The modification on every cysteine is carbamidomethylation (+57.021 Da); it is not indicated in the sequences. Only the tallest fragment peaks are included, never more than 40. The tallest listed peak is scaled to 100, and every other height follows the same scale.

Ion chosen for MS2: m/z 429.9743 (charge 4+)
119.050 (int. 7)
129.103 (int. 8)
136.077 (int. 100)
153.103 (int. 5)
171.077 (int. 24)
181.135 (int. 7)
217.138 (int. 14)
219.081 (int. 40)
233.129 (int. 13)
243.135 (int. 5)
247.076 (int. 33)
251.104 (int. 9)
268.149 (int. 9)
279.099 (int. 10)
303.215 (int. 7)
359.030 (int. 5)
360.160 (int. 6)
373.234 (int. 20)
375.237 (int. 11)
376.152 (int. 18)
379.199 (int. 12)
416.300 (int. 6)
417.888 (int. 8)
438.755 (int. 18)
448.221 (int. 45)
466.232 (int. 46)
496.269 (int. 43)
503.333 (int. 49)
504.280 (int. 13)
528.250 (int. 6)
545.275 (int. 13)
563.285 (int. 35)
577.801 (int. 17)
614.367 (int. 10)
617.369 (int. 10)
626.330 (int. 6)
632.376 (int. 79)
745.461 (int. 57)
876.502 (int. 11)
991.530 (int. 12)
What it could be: {"KSYSPYDMLESIRK": "confident, 99%"}
Formula: C76H121N19O24S; Monoisotopic mass: 1715.8553 Da; Precursor error: +7.5 ppm; Cleavages seen: 10 of 13; Neutral mass: 1715.868 Da; Residues the ladder does not order: K1-Y3, R13-K14
Peak identities:
129.103 → y1-H2O+
136.077 → imm. Y
219.081 → int. DM-CO
243.135 → int. LE
247.076 → int. DM
251.104 → int. SY
279.099 → int. YD
303.215 → y2+
360.160 → int. DML
373.234 → y6++
376.152 → int. PYD
379.199 → b3+
416.300 → y3+
417.888 → y10+++
438.755 → y7++
448.221 → b4-H2O+
466.232 → b4+
496.269 → y8++
503.333 → y4+
545.275 → b5-H2O+
563.285 → b5+
577.801 → y9++
614.367 → y5-H2O+
626.330 → y10++
632.376 → y5+
745.461 → y6+
876.502 → y7+
991.530 → y8+

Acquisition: Species: Homo sapiens. MS2 fragmentation method: HCD.